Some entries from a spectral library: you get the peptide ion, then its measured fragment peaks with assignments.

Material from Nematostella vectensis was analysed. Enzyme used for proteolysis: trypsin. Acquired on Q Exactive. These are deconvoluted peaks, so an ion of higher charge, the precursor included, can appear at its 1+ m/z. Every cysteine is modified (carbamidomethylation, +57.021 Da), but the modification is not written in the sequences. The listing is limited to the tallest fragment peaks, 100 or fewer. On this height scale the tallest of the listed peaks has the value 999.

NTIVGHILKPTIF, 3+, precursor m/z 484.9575
<pre>
* 101.071 -> 73;
* 103.054 -> 71;
* 110.072 -> 486 Imm-H;
* 111.055 -> 62;
* 120.081 -> 910 Imm-F;
* 126.055 -> 63;
* 129.066 -> 217;
* 129.103 -> 318;
* 133.043 -> 47;
* 136.076 -> 689;
* 143.082 -> 365;
* 143.118 -> 56;
* 153.066 -> 61;
* 166.086 -> 999 y1;
* 169.134 -> 54;
* 170.093 -> 57;
* 171.077 -> 455;
* 171.113 -> 59;
* 175.119 -> 132;
* 181.061 -> 52;
* 181.098 -> 249;
* 185.165 -> 173;
* 187.144 -> 247;
* 188.103 -> 573 a2;
* 195.088 -> 215;
* 197.128 -> 191;
* 198.087 -> 178 b2-H2O;
* 199.071 -> 153 b2-NH3;
* 199.108 -> 232;
* 201.123 -> 43;
* 215.139 -> 202;
* 216.098 -> 321 b2;
* 216.134 -> 55;
* 225.123 -> 72;
* 242.186 -> 51;
* 249.160 -> 506;
* 251.103 -> 144;
* 267.134 -> 70;
* 277.155 -> 50;
* 279.170 -> 149 y2;
* 283.177 -> 62;
* 284.159 -> 75;
* 294.154 -> 322 int. VGH;
* 304.891 -> 46;
* 308.172 -> 224 int. GHI;
* 311.173 -> 69 b3-H2O;
* 312.192 -> 70 int. PTI;
* 327.202 -> 112 int. KPT;
* 333.190 -> 52;
* 351.692 -> 43;
* 355.272 -> 37 int. ILK;
* 379.248 -> 130;
* 388.264 -> 75;
* 407.240 -> 335 int. IVGH;
* 413.245 -> 65;
* 416.775 -> 62;
* 421.257 -> 55 int. GHIL;
* 421.764 -> 53;
* 422.276 -> 48;
* 423.762 -> 47;
* 440.286 -> 167 int. LKPT;
* 447.234 -> 159;
* 477.271 -> 455 y4;
* 480.807 -> 47;
* 492.326 -> 110 int. HILK;
* 518.298 -> 50;
* 520.326 -> 241;
* 522.851 -> 45;
* 526.294 -> 99;
* 541.356 -> 58;
* 554.795 -> 45;
* 562.848 -> 305 y10²⁺;
* 576.811 -> 49;
* 577.318 -> 59;
* 604.318 -> 58 b6-H2O;
* 605.373 -> 63 y5;
* 633.406 -> 50;
* 635.388 -> 42 b12-H2O²⁺;
* 640.858 -> 41;
* 693.371 -> 524;
* 702.379 -> 149;
* 718.447 -> 402 y6;
* 736.440 -> 47;
* 799.429 -> 234;
* 806.447 -> 41;
* 817.497 -> 39;
* 831.517 -> 127;
* 832.535 -> 40;
* 860.539 -> 48;
* 931.606 -> 166;
* 959.587 -> 112;
* 968.587 -> 310 y8;
* 1025.609 -> 39;
* 1025.618 -> 372 y9;
* 1169.664 -> 41;
* 1196.746 -> 83;
* 1237.765 -> 177 y11;
* 1241.772 -> 118;
* 1393.800 -> 327;
* 1980.004 -> 142
</pre>
Chance of being right: 99%

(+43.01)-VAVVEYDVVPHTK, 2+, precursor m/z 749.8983
<pre>
* 110.072 -> 45 Imm-H;
* 115.087 -> 135 a1;
* 120.081 -> 71;
* 129.102 -> 80 y1-H2O;
* 130.087 -> 16 y1-NH3;
* 136.076 -> 112 Imm-Y;
* 136.896 -> 12;
* 137.508 -> 12;
* 141.102 -> 15;
* 143.081 -> 300 b1;
* 143.118 -> 63 int. AV-CO;
* 147.112 -> 19 y1;
* 157.098 -> 13;
* 159.113 -> 54;
* 166.061 -> 19;
* 171.113 -> 92 int. AV;
* 171.149 -> 56 int. VV-CO;
* 175.119 -> 60;
* 185.092 -> 12;
* 185.165 -> 23;
* 187.108 -> 20;
* 197.127 -> 19 int. VP;
* 199.145 -> 76 int. VV;
* 199.181 -> 67;
* 201.123 -> 70 int. VE-CO;
* 213.086 -> 109;
* 213.160 -> 15;
* 214.118 -> 999 b2;
* 217.082 -> 14;
* 225.160 -> 15;
* 227.175 -> 65;
* 229.118 -> 92 int. VE;
* 233.129 -> 108;
* 235.119 -> 257 int. PH;
* 239.113 -> 17 int. HT;
* 246.157 -> 12;
* 248.160 -> 72 y2;
* 261.123 -> 67;
* 265.118 -> 18;
* 270.181 -> 80 int. AVV;
* 285.192 -> 186 a3;
* 292.132 -> 16;
* 312.155 -> 41;
* 313.187 -> 848 b3;
* 326.170 -> 115;
* 326.244 -> 12;
* 328.187 -> 56 int. VVE;
* 336.165 -> 18 int. PHT;
* 342.202 -> 12;
* 354.177 -> 13;
* 385.217 -> 54 y3;
* 389.219 -> 13 y7-H2O²⁺;
* 393.225 -> 49;
* 397.243 -> 17;
* 399.224 -> 52 int. AVVE;
* 412.255 -> 281 b4;
* 425.241 -> 21;
* 439.258 -> 17;
* 450.211 -> 13;
* 464.205 -> 12;
* 464.264 -> 159 y4-H2O;
* 480.973 -> 11;
* 482.272 -> 850 y4;
* 489.198 -> 15;
* 507.208 -> 24 int. VEYD;
* 530.306 -> 18;
* 541.297 -> 100 b5;
* 581.259 -> 17;
* 581.340 -> 78 y5;
* 601.340 -> 18;
* 606.281 -> 26;
* 621.339 -> 17;
* 645.786 -> 17;
* 652.287 -> 18;
* 658.363 -> 138;
* 677.322 -> 20;
* 680.407 -> 68 y6;
* 704.349 -> 14;
* 755.361 -> 18;
* 757.426 -> 66;
* 795.438 -> 145 y7;
* 807.868 -> 14;
* 856.501 -> 16;
* 873.388 -> 14;
* 888.437 -> 18;
* 911.442 -> 15;
* 911.967 -> 15;
* 940.476 -> 16;
* 958.499 -> 236 y8;
* 1025.513 -> 14;
* 1051.506 -> 82;
* 1069.523 -> 72 y9-H2O;
* 1087.540 -> 346 y9;
* 1186.613 -> 260 y10;
* 1291.555 -> 19;
* 1356.694 -> 18;
* 1393.652 -> 39;
* 1439.879 -> 14;
* 1609.746 -> 97;
* 1708.801 -> 105
</pre>
Chance of being right: 90%